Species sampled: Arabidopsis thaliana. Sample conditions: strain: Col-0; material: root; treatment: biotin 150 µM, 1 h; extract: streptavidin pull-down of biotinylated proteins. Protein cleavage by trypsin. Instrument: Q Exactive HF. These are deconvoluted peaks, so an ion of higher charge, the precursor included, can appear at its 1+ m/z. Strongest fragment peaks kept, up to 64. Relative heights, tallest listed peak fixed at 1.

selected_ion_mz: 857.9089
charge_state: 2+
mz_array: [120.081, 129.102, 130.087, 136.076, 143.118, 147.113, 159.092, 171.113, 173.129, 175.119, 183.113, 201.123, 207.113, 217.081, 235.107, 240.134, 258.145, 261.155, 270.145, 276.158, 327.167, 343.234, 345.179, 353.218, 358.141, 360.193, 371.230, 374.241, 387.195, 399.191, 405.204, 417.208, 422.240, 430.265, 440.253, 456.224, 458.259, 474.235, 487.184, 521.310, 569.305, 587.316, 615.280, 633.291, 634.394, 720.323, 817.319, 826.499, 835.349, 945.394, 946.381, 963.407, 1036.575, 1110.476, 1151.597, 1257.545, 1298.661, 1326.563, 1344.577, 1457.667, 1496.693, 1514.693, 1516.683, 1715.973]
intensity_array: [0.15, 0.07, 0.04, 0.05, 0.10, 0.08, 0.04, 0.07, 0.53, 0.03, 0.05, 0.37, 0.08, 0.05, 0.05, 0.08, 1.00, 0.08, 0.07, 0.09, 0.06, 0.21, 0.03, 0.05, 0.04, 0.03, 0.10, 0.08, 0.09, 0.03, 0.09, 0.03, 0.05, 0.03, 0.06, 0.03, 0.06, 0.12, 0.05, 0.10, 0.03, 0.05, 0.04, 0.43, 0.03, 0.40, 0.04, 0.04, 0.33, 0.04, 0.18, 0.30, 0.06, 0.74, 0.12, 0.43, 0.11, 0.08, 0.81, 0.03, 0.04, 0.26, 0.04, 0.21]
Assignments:
* 147.11 = y1 +K
* 276.16 = y2 +E
* 633.29 = y5 +PME
* 720.32 = y6 +S
* 835.35 = y7 +D
* 963.41 = y8 +Q
* 1110.48 = y9 +F
* 1257.55 = y10 +F
* 1344.58 = y11 +S
* 1457.67 = y12 +L
* 1514.69 = y13 +G
* 201.12 = b2 +SL
* 258.15 = b3 +G
* 371.23 = b4 +L
* 458.26 = b5 +S
* 129.10 = y1-H2O
* 130.09 = y1-NH3
* 615.28 = y5-H2O
* 945.39 = y8-H2O
* 946.38 = y8-NH3
* 1326.56 = y11-H2O
* 183.11 = b2-H2O
* 240.13 = b3-H2O
* 353.22 = b4-H2O
* 440.25 = b5-H2O
* 587.32 = b6-H2O
* 173.13 = a2
* 343.23 = a4
* 430.27 = a5
* 143.12 = internal LG-CO
* 171.11 = internal LG
* 207.11 = internal SF-CO
* 235.11 = internal SF
* 358.14 = internal PME
* 487.18 = internal PMEE
* 120.08 = F immonium
Likeliest peptide: SLGLSFFQDSPMEEK
Confidence: probable
Molecular formula: C76H115N17O26S | Backbone bonds with an ion: 11 of 14 | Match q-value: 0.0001 | Order not fixed by the main ion series: S1-L2, P11-E13